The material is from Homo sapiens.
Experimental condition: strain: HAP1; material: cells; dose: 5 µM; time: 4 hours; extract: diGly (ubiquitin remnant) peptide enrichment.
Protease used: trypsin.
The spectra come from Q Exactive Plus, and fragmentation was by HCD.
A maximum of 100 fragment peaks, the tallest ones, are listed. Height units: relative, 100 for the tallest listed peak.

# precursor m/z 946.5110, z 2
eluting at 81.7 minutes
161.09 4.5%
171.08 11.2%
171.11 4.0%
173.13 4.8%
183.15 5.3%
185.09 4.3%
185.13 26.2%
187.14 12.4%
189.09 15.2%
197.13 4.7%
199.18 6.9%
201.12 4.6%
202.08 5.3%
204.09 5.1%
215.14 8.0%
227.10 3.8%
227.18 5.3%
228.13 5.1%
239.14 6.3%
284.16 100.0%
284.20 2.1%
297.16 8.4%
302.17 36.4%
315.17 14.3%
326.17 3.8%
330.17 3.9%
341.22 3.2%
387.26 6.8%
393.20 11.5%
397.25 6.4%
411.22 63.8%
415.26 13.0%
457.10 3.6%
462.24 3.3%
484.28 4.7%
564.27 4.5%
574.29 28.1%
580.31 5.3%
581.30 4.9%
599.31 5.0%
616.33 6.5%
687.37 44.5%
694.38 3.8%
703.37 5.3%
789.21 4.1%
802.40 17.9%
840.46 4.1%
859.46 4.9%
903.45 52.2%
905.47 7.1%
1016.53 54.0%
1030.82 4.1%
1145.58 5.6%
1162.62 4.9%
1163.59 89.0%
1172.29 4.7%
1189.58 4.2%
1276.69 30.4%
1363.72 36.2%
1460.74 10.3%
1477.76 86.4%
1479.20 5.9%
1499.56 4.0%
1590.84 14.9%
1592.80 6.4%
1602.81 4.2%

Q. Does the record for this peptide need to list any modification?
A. Yes, namely a heavy SILAC label on R16.

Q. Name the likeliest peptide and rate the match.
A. STLINSLFLTDLYPER(+10) - confident

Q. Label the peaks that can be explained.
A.
284.16 b(3)-H2O
1163.59 y(9)
1477.76 y(12)
411.22 y(3)
1016.53 y(8)
903.45 y(7)
687.37 y(5)
302.17 b(3)
1363.72 y(11)
1276.69 y(10)
574.29 y(4)
185.13 y(1)
802.40 y(6)
189.09 b(2)
1590.84 y(13)
315.17 int. INS
415.26 b(4)
187.14 int. TL-CO
171.08 b(2)-H2O
1460.74 y(12)-NH3
297.16 int. INS-H2O
215.14 int. TL
199.18 int. LI-CO
387.26 a(4)
616.33 b(6)
397.25 b(4)-H2O
1145.58 y(9)-H2O
227.18 int. LI
202.08 int. NS
228.13 int. IN
599.31 b(6)-NH3
859.46 b(8)-NH3
173.13 int. SL-CO
197.13 int. TL-H2O
201.12 int. SL
161.09 a(2)
227.10 int. PE
462.24 int. NSLF
341.22 int. LIN

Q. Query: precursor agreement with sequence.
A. The calculated value is m/z 946.5056, and the resulting error is +5.7 ppm.

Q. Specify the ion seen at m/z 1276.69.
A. m/z 1276.69, ion y(10), the last 10 residues (LFLTDLYPER), charge 1+.